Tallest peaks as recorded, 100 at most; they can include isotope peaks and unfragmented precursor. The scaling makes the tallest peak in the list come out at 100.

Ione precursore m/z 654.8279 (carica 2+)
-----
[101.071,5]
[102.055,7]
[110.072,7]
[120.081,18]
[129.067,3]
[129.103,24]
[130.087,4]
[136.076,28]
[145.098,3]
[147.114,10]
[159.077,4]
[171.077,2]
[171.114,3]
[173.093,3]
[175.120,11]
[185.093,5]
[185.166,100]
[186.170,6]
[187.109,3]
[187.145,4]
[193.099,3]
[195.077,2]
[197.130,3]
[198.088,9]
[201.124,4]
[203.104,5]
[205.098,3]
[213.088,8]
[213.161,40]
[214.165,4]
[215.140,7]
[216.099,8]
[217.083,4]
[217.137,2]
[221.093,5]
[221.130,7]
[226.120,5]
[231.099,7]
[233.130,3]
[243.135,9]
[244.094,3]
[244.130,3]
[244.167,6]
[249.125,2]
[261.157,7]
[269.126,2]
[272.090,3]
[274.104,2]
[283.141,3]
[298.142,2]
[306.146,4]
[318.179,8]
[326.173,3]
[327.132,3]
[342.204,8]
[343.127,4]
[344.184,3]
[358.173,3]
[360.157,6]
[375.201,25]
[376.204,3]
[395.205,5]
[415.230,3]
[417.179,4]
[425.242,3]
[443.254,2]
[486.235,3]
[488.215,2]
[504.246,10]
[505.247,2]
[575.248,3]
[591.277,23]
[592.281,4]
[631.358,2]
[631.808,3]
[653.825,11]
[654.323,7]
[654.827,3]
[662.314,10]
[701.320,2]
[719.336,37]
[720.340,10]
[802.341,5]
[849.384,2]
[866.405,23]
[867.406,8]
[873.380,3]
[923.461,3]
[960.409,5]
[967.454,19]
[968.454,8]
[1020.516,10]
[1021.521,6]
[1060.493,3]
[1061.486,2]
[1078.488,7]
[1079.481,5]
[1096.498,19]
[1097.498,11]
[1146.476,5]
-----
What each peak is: 147.11 is y1 +K, 261.16 is y2 +N, 318.18 is y3 +G, 375.20 is y4 +G, 504.25 is y5 +E, 591.28 is y6 +S, 662.31 is y7 +A, 719.34 is y8 +G, 866.41 is y9 +F, 967.45 is y10 +T, 1096.50 is y11 +E, 213.16 is b2 +VI, 342.20 is b3 +E, 443.25 is b4 +T, 129.10 is y1-H2O, 130.09 is y1-NH3, 244.13 is y2-NH3, 358.17 is y4-NH3, 486.24 is y5-H2O, 701.32 is y8-H2O, 849.38 is y9-NH3, 1078.49 is y11-H2O, 425.24 is b4-H2O, 185.17 is a2, 654.83 is precursor++, 101.07 is GA-CO internal, 129.07 is GA internal, 159.08 is AS internal, 198.09 is GAS-H2O internal, 203.10 is ET-CO internal, 205.10 is FG internal, 213.09 is ET-H2O internal, 215.14 is IE-CO internal, 216.10 is GAS internal, 217.08 is SE internal, 221.13 is TF-CO internal, 231.10 is ET internal, 243.14 is IE internal, 244.09 is EGG internal, 249.13 is TF internal, 274.10 is SEG internal, 306.15 is TFG internal, 326.17 is IET-H2O internal, 344.18 is IET internal, 102.06 is immonium E, 120.08 is immonium F, 186.17 is a2 M+1, 214.17 is b2 M+1, 376.20 is y4 M+1, 505.25 is y5 M+1, 592.28 is y6 M+1, 720.34 is y8 M+1, 867.41 is y9 M+1, 968.45 is y10 M+1, 1097.50 is y11 M+1
Putative peptide: VIETFGASEGGNK (99%)
PTMs: none | Error: +4.2 ppm | Explained intensity: 73% | Bond coverage: 11 of 12 | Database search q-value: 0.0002 | Neutral mass: 1307.641 Da | Order taken from the database: V1-I2

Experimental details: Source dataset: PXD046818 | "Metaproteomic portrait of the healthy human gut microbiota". The sample: organism: human gut metagenome; material: feces; clinical group: healthy. The peptides result from digestion with trypsin. Peptides were fragmented with HCD and the spectra were recorded on orbitrap.